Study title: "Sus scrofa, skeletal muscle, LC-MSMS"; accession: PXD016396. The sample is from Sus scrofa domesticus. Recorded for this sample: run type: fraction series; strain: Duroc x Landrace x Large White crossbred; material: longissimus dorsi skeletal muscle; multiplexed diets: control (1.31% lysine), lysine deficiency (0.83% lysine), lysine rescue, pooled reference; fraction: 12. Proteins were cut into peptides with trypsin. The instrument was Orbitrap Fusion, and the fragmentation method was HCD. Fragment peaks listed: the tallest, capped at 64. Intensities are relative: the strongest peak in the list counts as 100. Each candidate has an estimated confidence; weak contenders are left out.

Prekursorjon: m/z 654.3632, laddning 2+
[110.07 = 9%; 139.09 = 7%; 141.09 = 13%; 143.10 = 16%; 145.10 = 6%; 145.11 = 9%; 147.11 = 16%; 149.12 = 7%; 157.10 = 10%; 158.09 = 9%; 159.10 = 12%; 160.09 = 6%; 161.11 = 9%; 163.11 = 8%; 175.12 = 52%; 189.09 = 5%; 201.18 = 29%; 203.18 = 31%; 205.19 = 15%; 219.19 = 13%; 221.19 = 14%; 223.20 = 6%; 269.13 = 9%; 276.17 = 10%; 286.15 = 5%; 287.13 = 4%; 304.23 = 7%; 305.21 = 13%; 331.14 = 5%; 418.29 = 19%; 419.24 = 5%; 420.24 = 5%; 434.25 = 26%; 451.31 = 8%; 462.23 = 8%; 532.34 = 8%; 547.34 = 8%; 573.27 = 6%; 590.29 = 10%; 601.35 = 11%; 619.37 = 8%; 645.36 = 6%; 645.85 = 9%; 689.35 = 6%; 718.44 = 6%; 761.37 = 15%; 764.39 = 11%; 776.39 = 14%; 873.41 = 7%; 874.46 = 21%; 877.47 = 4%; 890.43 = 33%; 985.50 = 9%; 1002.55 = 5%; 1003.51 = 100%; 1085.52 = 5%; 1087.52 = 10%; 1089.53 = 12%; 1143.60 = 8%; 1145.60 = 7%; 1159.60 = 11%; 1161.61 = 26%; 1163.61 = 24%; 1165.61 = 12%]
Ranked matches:
1. (+304.21)-LNSVQSAER [90%]
PTMs: an iTRAQ 8-plex tag on the N-terminus
Elemental formula: C47[13C]7H94N17[15N]O19
Cleavages seen: 6 of 8
Measured neutral mass: 1306.712 Da
Assignments: 158.09 = y1-17, 175.12 = y1, 286.15 = y2-18, 287.13 = y2-17, 418.29 = b1, 462.23 = y4, 532.34 = b2, 573.27 = y5-17, 590.29 = y5, 619.37 = b3, 645.36 = parent-18^2, 645.85 = parent-17^2, 689.35 = y6, 718.44 = b4, 776.39 = y7, 873.41 = y8-17, 890.43 = y8
Further peaks fit a co-eluting peptide: (+304.21)-EIC(+57.02)GIQQR, charge 2, m/z 654.36; its peaks: 547.34 = b2, 761.37 = y6, 764.39 = b4, 874.46 = y7, 877.47 = b5